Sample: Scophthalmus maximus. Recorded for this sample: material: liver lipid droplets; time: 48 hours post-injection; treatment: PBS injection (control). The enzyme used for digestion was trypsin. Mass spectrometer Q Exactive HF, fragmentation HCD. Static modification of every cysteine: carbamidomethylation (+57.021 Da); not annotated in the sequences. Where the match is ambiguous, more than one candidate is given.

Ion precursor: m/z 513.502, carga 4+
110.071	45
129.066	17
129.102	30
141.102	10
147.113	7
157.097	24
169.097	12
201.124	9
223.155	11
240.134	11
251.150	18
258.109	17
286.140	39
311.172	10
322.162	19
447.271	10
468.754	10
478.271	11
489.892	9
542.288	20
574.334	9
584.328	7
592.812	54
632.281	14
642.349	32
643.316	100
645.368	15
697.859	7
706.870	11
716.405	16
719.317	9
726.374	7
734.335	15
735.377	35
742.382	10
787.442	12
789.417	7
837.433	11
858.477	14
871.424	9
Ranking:
#1 HLPVHPAQLSHDSPCEAR (prob. 0.85)
#2 something unlisted (prob. 0.15)
PTMs: only the fixed ones | Chemical formula: C87H135N29O27S | Calculated mass: 2049.9803 Da | Precursor neutral mass: 2049.979 Da | Termini: one end was not made by the enzyme
Labelled peaks:
* 632.281 = y5
* 719.317 = y6
* 734.335 = y13(2+)
* 489.892 = y13(3+)
* 251.150 = b2
* 447.271 = b4
* 584.328 = b5
* 223.155 = a2
* 110.071 = imm(H)